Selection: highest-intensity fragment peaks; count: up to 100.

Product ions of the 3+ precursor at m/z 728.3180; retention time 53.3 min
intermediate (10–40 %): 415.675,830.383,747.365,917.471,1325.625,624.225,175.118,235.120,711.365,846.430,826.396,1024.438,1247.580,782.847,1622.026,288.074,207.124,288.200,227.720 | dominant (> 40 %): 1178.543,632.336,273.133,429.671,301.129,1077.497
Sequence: HYC(cam)YPHFTC(cam)AVDTENIR
Est. probability: 0.99
Mods: carbamidomethylation on C3 and carbamidomethylation on C9
Formula: C95H135N27O29S2
Bond coverage: 11 of 16
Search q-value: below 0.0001
Observed mass: 2181.932 Da
Stretches of unproven order: H1-Y2, C3-Y4, P5-H6, T13-N15
Fragment ions:
175.118,y1
207.124,internal PH-CO
235.120,internal PH
273.133,a2
288.200,y2
301.129,b2
429.671,b6++
624.225,b4
632.336,y5
747.365,y6
846.430,y7
917.471,y8
1077.497,y9
1178.543,y10
1325.625,y11

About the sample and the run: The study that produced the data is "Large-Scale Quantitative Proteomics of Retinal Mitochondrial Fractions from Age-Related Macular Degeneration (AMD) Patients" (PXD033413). Sampled organism(s): Homo sapiens. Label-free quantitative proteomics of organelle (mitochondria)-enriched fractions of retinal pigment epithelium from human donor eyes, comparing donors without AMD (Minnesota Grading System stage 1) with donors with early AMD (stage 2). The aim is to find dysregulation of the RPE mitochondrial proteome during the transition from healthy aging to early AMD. Conditions of this sample: material: retinal pigment epithelium, organelle-enriched fraction; clinical group: no AMD (Minnesota Grading System stage 1). The protease here was trypsin. Analysis was carried out on Orbitrap Fusion Lumos.